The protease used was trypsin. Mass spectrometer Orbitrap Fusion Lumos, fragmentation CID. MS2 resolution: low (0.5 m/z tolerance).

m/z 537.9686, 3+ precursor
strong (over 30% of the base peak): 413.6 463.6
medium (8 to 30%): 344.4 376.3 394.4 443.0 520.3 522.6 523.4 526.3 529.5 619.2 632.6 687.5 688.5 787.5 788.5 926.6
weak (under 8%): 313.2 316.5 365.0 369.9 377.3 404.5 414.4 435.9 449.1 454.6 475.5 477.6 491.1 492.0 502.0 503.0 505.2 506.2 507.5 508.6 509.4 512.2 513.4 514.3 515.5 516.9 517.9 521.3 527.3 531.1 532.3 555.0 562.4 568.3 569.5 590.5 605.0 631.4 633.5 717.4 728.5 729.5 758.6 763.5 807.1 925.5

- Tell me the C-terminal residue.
  K, that is, lysine.

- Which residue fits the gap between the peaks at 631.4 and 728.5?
  The difference is 97.1, which corresponds to proline (P), residue mass 97.1.

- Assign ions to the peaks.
  - y6++, 413.6
- b5, 787.5
- b6++, 443.0
- y1, 376.3
- b10++, 619.2
- b5++, 394.4
- y5, 728.5
- y4, 631.4

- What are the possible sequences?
  [TMT6plex]-FSHDAPPPGTK[TMT6plex]
Confidence: very high, 99%
Not ruled out: nothing close

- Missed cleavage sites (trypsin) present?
  No missed cleavages.

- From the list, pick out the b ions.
  b5, b6 and b10.

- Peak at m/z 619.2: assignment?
  The peak at m/z 619.2 is assigned to b10++, which represents the first 10 residues (FSHDAPPPGT), charge 2+.